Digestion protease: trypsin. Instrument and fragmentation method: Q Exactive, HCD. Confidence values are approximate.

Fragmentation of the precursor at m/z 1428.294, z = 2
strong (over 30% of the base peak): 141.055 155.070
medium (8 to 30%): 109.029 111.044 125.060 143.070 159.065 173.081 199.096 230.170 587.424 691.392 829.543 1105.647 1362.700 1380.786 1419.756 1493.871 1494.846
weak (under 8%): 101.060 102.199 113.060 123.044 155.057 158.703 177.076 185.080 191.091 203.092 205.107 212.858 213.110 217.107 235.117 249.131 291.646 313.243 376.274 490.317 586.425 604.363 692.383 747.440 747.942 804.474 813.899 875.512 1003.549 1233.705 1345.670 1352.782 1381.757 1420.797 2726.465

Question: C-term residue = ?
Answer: It is lysine (K).

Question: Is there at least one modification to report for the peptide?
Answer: Yes. Present: a TMT 6/10/11-plex tag on the N-terminus, a TMT 6/10/11-plex tag on K1 and a TMT 6/10/11-plex tag on K18.

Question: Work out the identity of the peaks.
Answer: [(376.274, "y1+"), (490.317, "y2+"), (604.363, "y3+"), (691.392, "y4+"), (804.474, "y5+"), (875.512, "y6+"), (1362.700, "y10+"), (587.424, "b1+"), (829.543, "b3+"), (1233.705, "b6+"), (1380.786, "b7+"), (1493.871, "b8+"), (1345.670, "y10-NH3+"), (1352.782, "a7+"), (230.170, "whole tag")]

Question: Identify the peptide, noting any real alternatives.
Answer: (+229.16)-K(+229.16)IEFEQFLPMMQAISNNK(+229.16), 0.99

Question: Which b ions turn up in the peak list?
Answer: b1, b3, b6, b7 and b8.

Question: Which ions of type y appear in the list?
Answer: y1, y2, y3, y4, y5, y6 and y10.